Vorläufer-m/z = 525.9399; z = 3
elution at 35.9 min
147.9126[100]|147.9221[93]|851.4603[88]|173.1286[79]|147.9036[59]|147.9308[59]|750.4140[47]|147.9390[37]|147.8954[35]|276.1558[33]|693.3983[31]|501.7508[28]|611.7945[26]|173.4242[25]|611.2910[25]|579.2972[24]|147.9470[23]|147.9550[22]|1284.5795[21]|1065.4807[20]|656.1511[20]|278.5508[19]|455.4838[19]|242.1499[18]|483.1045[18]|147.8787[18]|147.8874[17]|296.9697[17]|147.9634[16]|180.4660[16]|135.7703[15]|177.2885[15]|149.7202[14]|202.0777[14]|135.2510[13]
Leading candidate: AGLLGVLEEM[+15.9949]RDEK
Assignment confidence: fairly high, 90%
Elemental formula: C66H114N18O24S | Calculated mass: 1574.7974 Da | Precursor error: +0.3 ppm | Explained intensity: 13% | Cleavages seen: 4 of 13 | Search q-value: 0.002 | Observed mass: 1574.798 Da
Peaks accounted for:
147.9126[100] "none"|147.9221[93] "none"|851.4603[88] "none"|173.1286[79] "none"|147.9036[59] "none"|147.9308[59] "none"|750.4140[47] "none"|147.9390[37] "none"|147.8954[35] "none"|276.1558[33] "y2"|693.3983[31] "none"|501.7508[28] "none"|611.7945[26] "y10(2+) isotope"|173.4242[25] "none"|611.2910[25] "y10(2+)"|579.2972[24] "y10-64(2+)"|147.9470[23] "none"|147.9550[22] "none"|1284.5795[21] "none"|1065.4807[20] "y8"|656.1511[20] "none"|278.5508[19] "none"|455.4838[19] "none"|242.1499[18] "b3"|483.1045[18] "none"|147.8787[18] "none"|147.8874[17] "none"|296.9697[17] "none"|147.9634[16] "none"|180.4660[16] "none"|135.7703[15] "none"|177.2885[15] "none"|149.7202[14] "none"|202.0777[14] "none"|135.2510[13] "none"

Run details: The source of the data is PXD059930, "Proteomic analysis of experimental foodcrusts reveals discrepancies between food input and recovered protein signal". Proteolysis: trypsin. Acquisition details: instrument Orbitrap Fusion, fragmentation HCD.